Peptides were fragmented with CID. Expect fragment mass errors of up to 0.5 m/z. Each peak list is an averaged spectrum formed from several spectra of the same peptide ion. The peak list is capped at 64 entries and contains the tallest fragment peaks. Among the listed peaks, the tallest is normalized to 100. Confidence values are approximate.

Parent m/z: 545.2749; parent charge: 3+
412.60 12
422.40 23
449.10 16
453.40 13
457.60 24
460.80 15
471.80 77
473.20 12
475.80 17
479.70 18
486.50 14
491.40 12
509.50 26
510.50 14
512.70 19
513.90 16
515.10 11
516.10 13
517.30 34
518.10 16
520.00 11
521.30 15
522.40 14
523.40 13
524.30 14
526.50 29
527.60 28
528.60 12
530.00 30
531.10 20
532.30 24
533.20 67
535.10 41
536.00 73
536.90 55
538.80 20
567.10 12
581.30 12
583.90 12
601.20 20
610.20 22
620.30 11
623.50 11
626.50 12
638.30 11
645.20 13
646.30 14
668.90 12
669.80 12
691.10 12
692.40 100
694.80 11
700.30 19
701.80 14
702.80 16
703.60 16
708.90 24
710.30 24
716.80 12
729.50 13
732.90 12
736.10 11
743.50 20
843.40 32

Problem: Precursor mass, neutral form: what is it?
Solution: Subtract 1.00728 from the m/z and multiply the result by 3: 1632.803 Da.

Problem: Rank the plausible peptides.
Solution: LTEEQQNVDM[Oxidation]LVAK (firm, 99%)

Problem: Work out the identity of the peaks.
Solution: 422.40: b7(2+), 453.40: y8(2+), 471.80: b8(2+), 473.20: b4, 517.30: y9(2+), 581.30: y10(2+), 601.20: b5, 692.40: y6, 708.90: b12(2+), 729.50: b6, 843.40: b7

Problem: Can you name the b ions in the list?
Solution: b4, b5, b6, b7, b8 and b12.

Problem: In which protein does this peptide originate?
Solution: Switch-activating protein 1 (sap1, P40847), residues 153 to 166.

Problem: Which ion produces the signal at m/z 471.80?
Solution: m/z: 471.80 | Ion: b8(2+) | Description: the first 8 residues (LTEEQQNV), charge 2+